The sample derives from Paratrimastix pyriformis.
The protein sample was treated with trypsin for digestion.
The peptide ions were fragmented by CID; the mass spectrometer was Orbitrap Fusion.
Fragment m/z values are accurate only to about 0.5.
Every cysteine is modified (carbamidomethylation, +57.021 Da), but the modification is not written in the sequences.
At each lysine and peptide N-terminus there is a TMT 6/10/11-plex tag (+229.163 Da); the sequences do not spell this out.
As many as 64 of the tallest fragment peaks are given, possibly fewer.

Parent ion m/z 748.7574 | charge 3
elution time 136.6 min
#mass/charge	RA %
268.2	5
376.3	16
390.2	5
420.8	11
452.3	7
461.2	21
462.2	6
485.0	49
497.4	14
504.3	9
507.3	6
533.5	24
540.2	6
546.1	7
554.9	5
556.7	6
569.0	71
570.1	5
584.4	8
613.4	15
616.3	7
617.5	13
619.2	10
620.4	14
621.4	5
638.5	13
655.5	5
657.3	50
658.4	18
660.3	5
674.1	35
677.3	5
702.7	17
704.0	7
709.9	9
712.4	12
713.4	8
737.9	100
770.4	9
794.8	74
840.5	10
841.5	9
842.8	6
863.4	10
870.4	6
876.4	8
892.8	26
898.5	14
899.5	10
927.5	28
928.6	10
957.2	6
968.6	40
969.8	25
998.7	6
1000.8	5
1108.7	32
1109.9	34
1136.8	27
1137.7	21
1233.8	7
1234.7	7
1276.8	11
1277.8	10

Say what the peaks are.
y4 = 390.2 | y5 = 461.2 | y7 = 657.3 | y8 = 770.4 | y9 = 841.5 | y10 = 898.5 | y12 = 1108.7 | y14 = 1276.8 | b3 = 497.4 | b4 = 584.4 | b5 = 712.4 | b6 = 840.5 | b6(2+) = 420.8 | b7 = 968.6 | b7(2+) = 485.0 | b8(2+) = 533.5 | b9 = 1136.8 | b9(2+) = 569.0 | b10 = 1233.8 | b10(2+) = 617.5 | b11(2+) = 674.1 | b12(2+) = 702.7 | b13(2+) = 737.9 | b14(2+) = 794.8 | b16(2+) = 892.8 | y5 13C = 462.2 | y7 13C = 658.4 | y10 13C = 899.5 | b9 13C = 1137.7 | y14 13C = 1277.8

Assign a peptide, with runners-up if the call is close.
GPLSQQQPAPIGALPVAGSQV 0.99